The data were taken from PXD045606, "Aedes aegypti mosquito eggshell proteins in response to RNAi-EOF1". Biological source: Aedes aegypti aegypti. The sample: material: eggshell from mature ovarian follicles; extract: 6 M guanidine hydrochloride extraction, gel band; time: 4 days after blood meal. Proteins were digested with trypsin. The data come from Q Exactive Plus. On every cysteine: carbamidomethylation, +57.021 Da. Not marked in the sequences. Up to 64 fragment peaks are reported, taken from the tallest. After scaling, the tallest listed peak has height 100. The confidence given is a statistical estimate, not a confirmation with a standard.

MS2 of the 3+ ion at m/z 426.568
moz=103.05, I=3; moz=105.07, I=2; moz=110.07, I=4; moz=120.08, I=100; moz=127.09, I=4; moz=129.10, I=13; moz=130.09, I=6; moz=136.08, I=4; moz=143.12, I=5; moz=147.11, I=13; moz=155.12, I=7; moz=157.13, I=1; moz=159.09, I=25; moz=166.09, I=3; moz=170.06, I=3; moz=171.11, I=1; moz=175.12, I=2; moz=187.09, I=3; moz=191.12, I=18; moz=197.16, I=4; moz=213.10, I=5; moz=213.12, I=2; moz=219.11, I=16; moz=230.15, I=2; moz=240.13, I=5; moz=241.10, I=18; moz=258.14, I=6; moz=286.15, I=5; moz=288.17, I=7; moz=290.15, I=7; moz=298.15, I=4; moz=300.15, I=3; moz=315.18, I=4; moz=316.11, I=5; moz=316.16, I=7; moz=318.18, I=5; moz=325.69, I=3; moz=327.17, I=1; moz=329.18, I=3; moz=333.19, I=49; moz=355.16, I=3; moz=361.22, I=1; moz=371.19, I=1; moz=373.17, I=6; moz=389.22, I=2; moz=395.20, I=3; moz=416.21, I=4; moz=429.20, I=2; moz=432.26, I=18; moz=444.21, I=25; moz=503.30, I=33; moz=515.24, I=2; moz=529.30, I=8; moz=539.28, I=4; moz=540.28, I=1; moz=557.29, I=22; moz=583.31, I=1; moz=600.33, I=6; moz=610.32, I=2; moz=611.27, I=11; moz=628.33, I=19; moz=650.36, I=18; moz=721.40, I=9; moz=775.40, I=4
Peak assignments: 147.11 (y1+); 333.19 (y2+); 432.26 (y3+); 503.30 (y4+); 650.36 (y5+); 325.69 (y5++); 721.40 (y6+); 373.17 (b3+); 187.09 (b3++); 444.21 (b4+); 557.29 (b5+); 628.33 (b6+); 775.40 (b7+); 129.10 (y1-H2O+); 130.09 (y1-NH3+); 315.18 (y2-H2O+); 316.16 (y2-NH3+); 240.13 (b2-H2O+); 355.16 (b3-H2O+); 539.28 (b5-H2O+); 610.32 (b6-H2O+); 230.15 (a2+); 416.21 (a4+); 529.30 (a5+); 600.33 (a6+); 143.12 (internal AV-CO); 171.11 (internal AV); 191.12 (internal AF-CO); 219.11 (internal AF); 286.15 (internal VW); 290.15 (internal AFA); 300.15 (internal DAL); 316.11 (internal EDA); 318.18 (internal FAV); 371.19 (internal DALA); 389.22 (internal AFAV); 429.20 (internal EDAL); 120.08 (imm(F)); 159.09 (imm(W))
Candidate: KEDALAFAVWK
Probability: 99%
PTMs: none | Calculated monoisotopic mass: 1276.6816 Da | Observed mass: 1276.682 Da | Stretches of unproven order: K1-D3